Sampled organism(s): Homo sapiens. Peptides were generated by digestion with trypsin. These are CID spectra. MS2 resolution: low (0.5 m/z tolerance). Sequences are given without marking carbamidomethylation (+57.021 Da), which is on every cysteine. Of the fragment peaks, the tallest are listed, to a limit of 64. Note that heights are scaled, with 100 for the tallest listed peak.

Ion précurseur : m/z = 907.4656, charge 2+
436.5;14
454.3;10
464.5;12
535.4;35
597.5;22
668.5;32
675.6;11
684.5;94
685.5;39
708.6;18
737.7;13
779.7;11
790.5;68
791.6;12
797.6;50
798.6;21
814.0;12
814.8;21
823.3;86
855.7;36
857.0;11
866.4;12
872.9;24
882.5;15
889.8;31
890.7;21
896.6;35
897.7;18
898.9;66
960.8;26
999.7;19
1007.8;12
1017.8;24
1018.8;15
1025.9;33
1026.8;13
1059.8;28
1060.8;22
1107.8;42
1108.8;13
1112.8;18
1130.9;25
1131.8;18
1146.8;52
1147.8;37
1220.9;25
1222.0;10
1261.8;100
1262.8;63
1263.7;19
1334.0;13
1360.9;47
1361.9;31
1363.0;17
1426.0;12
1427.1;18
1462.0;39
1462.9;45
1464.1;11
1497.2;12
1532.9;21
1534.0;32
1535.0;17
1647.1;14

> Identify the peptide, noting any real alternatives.
PAIATVDSYVISYTGEK
Chance of being right: 99%

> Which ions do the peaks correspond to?
436.5: b5-H2O, 454.3: b5, 597.5: y5, 668.5: b7, 684.5: y6, 685.5: y6 M+1, 737.7: b8-H2O, 797.6: y7, 798.6: y7 M+1, 896.6: y8, 897.7: y8 M+1, 898.9: parent-H2O++, 999.7: b10-H2O, 1017.8: b10, 1018.8: b10 M+1, 1059.8: y9, 1060.8: y9 M+1, 1112.8: b11-H2O, 1130.9: b11, 1131.8: b11 M+1, 1146.8: y10, 1147.8: y10 M+1, 1261.8: y11, 1262.8: y11 M+1, 1360.9: y12, 1361.9: y12 M+1, 1462.0: y13, 1532.9: y14

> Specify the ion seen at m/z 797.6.
Identity of m/z 797.6: y7 - the last 7 residues (ISYTGEK), charge 1+.

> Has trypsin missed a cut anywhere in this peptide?
None.

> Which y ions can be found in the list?
y5, y6, y7, y8, y9, y10, y11, y12, y13 and y14.